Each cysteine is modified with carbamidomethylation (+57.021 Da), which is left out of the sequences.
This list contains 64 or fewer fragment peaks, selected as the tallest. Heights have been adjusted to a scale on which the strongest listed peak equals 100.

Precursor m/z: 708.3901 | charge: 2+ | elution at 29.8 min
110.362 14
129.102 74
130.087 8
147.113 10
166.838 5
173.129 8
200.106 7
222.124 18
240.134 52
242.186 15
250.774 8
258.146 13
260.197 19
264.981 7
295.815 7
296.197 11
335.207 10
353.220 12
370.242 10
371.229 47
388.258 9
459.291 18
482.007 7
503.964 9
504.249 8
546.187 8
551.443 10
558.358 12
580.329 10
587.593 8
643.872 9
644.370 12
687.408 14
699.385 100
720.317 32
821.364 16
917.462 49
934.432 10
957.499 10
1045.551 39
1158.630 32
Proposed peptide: Q(+0.98)KLKDDEVAQLK
Chance of being right: 0.99
Modified residues: deamidation on Q1; Monoisotopic mass: 1414.7668 Da; Source protein: L-lactate dehydrogenase B chain (LDHB, P07195); Protein positions: 307-318; Organism: Homo sapiens; Neutral mass: 1414.766 Da; Order not shown by the fragments: none
Matched peaks: 699.385 = precursor-H2O(2+), 129.102 = y(1)-H2O, 240.134 = b(2)-H2O, 917.462 = y(8), 371.229 = b(3), 1045.551 = y(9), 1158.630 = y(10), 260.197 = y(2), 459.291 = y(4), 242.186 = y(2)-H2O, 687.408 = y(6), 258.146 = b(2), 644.370 = y(11)(2+) iso1, 353.220 = b(3)-H2O, 558.358 = y(5), 147.113 = y(1), 957.499 = b(8), 388.258 = y(3), 643.872 = y(11)(2+), 130.087 = y(1)-NH3, 200.106 = internal-AQ

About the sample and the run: The origin of the sample is Homo sapiens. Fragmentation type: HCD.